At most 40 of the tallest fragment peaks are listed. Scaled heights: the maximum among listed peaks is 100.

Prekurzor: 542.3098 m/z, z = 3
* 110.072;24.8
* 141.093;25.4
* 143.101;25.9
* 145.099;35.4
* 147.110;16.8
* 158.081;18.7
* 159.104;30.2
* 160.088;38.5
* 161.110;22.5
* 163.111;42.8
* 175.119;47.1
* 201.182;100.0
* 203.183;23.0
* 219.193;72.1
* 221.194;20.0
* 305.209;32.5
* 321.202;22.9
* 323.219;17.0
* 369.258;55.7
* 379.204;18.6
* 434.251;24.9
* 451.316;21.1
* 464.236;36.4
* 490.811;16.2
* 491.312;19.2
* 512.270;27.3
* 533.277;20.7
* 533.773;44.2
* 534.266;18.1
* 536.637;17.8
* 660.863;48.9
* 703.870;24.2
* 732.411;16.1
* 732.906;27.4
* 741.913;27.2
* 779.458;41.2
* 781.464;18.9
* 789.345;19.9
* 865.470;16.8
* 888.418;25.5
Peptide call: (+304.21)-K(+304.21)VNQENER [45%]; alternatively other [55%]
Measured neutral mass: 1623.908 Da
Fragment matches:
ion	m/z
y1	175.119
b1 2+	369.258
p-NH3 3+	536.637
y6	789.345
y7	888.418

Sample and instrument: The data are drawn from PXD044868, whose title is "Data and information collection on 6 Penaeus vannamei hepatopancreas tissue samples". Biological source: Penaeus vannamei. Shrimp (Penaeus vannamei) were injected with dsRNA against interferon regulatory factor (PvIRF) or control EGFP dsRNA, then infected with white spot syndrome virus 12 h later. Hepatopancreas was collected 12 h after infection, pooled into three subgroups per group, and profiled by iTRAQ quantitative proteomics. Recorded for this sample: material: hepatopancreas; treatment: white spot syndrome virus infection; time: 12 h post infection. The digestion used trypsin. Note that the instrument was Q Exactive HF.